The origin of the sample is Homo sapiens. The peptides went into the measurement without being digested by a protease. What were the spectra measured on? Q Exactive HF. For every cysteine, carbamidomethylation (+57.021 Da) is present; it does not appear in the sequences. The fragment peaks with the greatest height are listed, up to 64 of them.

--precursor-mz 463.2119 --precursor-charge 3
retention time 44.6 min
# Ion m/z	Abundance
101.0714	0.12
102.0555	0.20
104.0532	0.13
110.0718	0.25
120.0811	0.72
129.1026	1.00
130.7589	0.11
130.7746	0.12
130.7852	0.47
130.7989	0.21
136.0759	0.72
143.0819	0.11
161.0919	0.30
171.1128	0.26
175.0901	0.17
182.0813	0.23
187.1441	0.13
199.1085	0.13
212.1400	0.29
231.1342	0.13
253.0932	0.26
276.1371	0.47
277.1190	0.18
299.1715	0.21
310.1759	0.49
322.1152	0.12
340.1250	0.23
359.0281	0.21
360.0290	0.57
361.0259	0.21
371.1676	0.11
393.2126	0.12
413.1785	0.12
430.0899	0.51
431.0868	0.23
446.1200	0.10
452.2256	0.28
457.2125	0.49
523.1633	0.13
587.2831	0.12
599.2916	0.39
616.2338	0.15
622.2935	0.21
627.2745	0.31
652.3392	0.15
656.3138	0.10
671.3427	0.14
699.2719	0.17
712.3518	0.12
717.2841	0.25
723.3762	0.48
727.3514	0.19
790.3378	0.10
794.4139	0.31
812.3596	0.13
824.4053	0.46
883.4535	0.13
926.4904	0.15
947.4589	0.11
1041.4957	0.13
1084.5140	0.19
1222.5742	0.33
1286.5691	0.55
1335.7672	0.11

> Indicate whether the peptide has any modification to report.
Yes, namely oxidation on M9.

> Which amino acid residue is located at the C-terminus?
Y, that is, tyrosine.

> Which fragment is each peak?
y1 +Y 182.0813
y2 +K 310.1759
y3 +M[+15.9949] 457.2125
y5 +TI 671.3427
y7 +FE 947.4589
y8 +H 1084.5140
y10 +SD 1286.5691
b6 717.2841
y3-CH4SO 393.2126
y7-CH4SO 883.4535
y10-CH4SO 1222.5742
b6-H2O 699.2719
a2 161.0919
int(SDH-H2O) 322.1152
int(SDH) 340.1250
immonium E 102.0555
immonium M 104.0532
immonium H 110.0718
immonium F 120.0811
immonium Y 136.0759

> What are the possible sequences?
TSDHFETIM[+15.9949]KY - 99%

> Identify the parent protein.
Bifunctional glutamate/proline--tRNA ligase (EPRS1, P07814), residues 269 to 279.

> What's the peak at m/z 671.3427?
What appears at m/z 671.3427 is y5, namely the last 5 residues (TIMKY), charge 1+.

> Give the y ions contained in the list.
y1, y2, y3, y5, y7, y8 and y10.

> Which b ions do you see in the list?
b6.